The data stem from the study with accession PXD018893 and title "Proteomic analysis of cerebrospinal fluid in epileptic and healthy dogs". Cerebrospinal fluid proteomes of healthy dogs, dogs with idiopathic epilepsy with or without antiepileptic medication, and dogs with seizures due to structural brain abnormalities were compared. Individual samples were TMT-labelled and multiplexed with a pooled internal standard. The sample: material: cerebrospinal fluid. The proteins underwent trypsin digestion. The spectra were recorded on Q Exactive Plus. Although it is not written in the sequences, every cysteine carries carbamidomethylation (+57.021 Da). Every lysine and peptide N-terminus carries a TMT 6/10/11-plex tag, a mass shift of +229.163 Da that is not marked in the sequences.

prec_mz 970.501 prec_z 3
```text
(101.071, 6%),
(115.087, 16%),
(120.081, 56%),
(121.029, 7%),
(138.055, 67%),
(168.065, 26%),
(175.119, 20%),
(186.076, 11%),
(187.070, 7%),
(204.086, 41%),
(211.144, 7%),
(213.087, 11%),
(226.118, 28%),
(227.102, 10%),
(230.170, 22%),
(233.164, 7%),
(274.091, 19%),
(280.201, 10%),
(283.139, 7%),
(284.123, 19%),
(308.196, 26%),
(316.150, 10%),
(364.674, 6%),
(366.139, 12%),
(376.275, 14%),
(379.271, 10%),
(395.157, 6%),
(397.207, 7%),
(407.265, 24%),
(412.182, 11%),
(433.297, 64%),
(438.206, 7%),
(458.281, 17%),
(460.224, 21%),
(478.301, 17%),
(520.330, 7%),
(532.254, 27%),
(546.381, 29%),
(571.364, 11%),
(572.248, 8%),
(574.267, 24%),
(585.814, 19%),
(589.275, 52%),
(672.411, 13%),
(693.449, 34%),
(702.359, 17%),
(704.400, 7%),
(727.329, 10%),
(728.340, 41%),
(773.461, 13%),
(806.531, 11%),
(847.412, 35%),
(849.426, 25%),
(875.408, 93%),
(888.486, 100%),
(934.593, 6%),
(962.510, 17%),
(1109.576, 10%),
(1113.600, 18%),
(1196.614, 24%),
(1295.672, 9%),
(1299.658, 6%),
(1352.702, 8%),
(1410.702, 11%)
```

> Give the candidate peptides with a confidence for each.
LDLTTDPQGESLDVSFLFLGPMER
Conf.: 0.99

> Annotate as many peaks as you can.
101.071 is Imm-Q, 120.081 is Imm-F, 175.119 is y1, 230.170 is whole tag, 283.139 is int. PQG, 316.150 is int. SLD, 412.182 is int. PQGE, 458.281 is b2, 532.254 is y4, 571.364 is b3, 572.248 is y5-NH3, 589.275 is y5, 672.411 is b4, 702.359 is y6, 773.461 is b5, 849.426 is y7, 888.486 is b6, 962.510 is y8, 1109.576 is y9, 1113.600 is b8, 1196.614 is y10, 1295.672 is y11, 1299.658 is b10, 1410.702 is y12

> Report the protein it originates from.
Fetuin B (FETUB, A0A8C0NZ33), residues 331 to 354.

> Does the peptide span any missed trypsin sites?
No missed sites.